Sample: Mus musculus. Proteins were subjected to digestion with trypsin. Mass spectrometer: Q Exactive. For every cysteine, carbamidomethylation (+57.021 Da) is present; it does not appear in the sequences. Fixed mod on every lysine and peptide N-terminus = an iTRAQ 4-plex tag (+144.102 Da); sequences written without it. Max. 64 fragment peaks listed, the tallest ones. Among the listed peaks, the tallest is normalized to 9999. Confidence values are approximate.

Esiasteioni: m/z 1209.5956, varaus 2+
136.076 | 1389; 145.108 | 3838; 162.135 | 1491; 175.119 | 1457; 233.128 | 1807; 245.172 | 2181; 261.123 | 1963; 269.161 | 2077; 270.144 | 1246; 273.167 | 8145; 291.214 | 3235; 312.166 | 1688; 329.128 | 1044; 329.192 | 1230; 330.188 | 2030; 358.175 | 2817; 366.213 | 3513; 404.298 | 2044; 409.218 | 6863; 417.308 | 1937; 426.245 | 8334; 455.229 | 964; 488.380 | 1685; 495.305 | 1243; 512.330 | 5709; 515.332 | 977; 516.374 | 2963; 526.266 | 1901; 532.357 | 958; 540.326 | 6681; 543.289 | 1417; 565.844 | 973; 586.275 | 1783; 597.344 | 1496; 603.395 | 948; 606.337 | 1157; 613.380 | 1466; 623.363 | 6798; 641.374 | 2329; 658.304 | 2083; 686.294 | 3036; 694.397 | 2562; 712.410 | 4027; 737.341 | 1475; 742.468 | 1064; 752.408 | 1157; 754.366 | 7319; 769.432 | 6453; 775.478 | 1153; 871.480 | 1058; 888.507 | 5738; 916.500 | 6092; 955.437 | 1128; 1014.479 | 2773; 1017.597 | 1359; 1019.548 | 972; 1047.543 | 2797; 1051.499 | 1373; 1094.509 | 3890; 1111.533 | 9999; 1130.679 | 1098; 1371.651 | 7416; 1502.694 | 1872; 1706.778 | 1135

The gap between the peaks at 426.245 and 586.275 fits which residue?
The residue matching the gap of 160.030 is cysteine (C) with carbamidomethylation, residue mass 160.031.

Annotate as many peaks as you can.
136.08 Y immonium, 145.11 intact tag, 175.12 y1, 233.13 int PY-CO, 245.17 a1, 261.12 int PY, 273.17 b1, 312.17 y3-NH3, 329.13 int PAC, 329.19 y3, 330.19 b2, 358.18 int PYP, 409.22 y4-NH3, 426.25 y4, 455.23 int PYPP, 512.33 a4, 526.27 int PPYPA, 540.33 b4, 586.28 y5, 613.38 a5, 623.36 b5-H2O, 641.37 b5, 686.29 int PPYPAC, 694.40 b6-H2O, 712.41 b6, 737.34 y7-NH3, 752.41 b7-NH3, 754.37 y7, 769.43 b7, 888.51 a8, 916.50 b8, 1014.48 y9, 1019.55 a9, 1047.54 b9, 1094.51 y10-NH3, 1111.53 y10, 1371.65 y12, 1502.69 y13, 1706.78 y15

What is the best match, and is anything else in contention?
QGPLTAGFMPYPPYPACPPGR
Certainty: 0.99
Close rivals: n/a

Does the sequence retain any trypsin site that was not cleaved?
No missed sites.

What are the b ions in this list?
b1, b2, b4, b5, b6, b7, b8 and b9.

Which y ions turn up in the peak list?
y1, y3, y4, y5, y7, y9, y10, y12, y13 and y15.

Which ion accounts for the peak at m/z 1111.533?
The peak at m/z 1111.533 comes from y10, that is, the last 10 residues (PPYPACPPGR), charge 1+.